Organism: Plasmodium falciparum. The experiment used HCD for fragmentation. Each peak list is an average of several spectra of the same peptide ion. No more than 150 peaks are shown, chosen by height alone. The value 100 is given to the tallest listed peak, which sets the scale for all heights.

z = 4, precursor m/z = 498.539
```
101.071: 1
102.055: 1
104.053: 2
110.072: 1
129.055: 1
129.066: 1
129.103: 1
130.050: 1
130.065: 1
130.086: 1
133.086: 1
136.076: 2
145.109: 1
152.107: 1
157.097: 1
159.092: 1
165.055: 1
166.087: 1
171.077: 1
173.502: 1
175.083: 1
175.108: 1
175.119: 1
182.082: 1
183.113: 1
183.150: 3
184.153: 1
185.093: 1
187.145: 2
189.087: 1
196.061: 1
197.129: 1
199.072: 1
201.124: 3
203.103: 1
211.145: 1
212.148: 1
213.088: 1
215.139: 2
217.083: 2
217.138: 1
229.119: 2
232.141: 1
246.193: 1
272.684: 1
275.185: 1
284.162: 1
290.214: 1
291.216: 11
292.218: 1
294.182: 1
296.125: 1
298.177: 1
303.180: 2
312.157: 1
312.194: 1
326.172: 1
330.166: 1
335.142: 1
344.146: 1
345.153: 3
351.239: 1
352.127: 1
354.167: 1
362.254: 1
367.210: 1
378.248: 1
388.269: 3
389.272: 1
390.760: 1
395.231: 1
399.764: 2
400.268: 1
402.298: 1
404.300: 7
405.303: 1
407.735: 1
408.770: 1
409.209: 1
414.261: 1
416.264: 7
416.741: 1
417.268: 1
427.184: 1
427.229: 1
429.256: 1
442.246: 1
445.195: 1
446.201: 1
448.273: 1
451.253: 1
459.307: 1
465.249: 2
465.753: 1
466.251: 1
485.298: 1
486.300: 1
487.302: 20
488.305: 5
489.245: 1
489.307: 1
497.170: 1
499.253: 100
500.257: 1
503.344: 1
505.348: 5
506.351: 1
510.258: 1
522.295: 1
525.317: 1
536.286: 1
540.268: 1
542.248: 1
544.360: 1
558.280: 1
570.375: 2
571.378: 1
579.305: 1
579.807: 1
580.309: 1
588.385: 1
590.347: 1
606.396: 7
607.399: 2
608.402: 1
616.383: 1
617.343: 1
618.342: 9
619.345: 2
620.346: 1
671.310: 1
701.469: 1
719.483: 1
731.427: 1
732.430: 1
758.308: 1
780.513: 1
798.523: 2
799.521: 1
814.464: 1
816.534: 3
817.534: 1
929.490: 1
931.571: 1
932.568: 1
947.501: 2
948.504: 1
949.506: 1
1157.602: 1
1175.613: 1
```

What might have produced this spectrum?
- [iTRAQ4plex]-SALAMLTDIDPLTTLK[iTRAQ4plex]	0.99

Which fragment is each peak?
291.22 y1, 404.30 y2, 505.35 y3, 606.40 y4, 719.48 y5, 816.53 y6, 408.77 y6^2, 232.14 b1, 303.18 b2, 416.26 b3, 487.30 b4, 618.34 b5, 731.43 b6, 947.50 b8, 1175.61 b10, 588.39 y4-18, 701.47 y5-18, 351.24 y5-18^2, 798.52 y6-18, 399.76 y6-18^2, 814.46 b7-18, 929.49 b8-18, 1157.60 b10-18, 275.19 a2, 388.27 a3, 459.31 a4, 590.35 a5, 175.11 internal-TT-28, 183.15 internal-PL-28, 185.09 internal-DP-28, 187.15 internal-LT-28, 189.09 internal-TD-28, 197.13 internal-LT-18, 199.07 internal-TD-18, 201.12 internal-DI-28, 203.10 internal-TT, 211.15 internal-PL, 213.09 internal-DP, 215.14 internal-LT, 217.08 internal-TD, 229.12 internal-DI, 294.18 internal-PLT-18, 312.16 internal-LTD-18, 312.19 internal-PLT, 326.17 internal-IDP, 330.17 internal-LTD, 344.15 internal-DID, 429.26 internal-LAML, 445.20 internal-TDID, 104.05 immonium M, 145.11 whole tag, 184.15 internal-PL-28 isotope, 212.15 internal-PL isotope, 292.22 y1 isotope, 389.27 a3 isotope, 400.27 y6-18^2 isotope, 405.30 y2 isotope, 417.27 b3 isotope, 446.20 internal-TDID isotope, 488.31 b4 isotope, 489.31 b4 2nd isotope, 506.35 y3 isotope, 607.40 y4 isotope, 608.40 y4 2nd isotope, 619.35 b5 isotope, 620.35 b5 2nd isotope, 732.43 b6 isotope, 799.52 y6-18 isotope, 817.53 y6 isotope, 948.50 b8 isotope, 949.51 b8 2nd isotope

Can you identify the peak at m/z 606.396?
Assignment for m/z 606.396: y4, i.e. the last 4 residues (TTLK), charge 1+.

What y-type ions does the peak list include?
y1, y2, y3, y4, y5 and y6.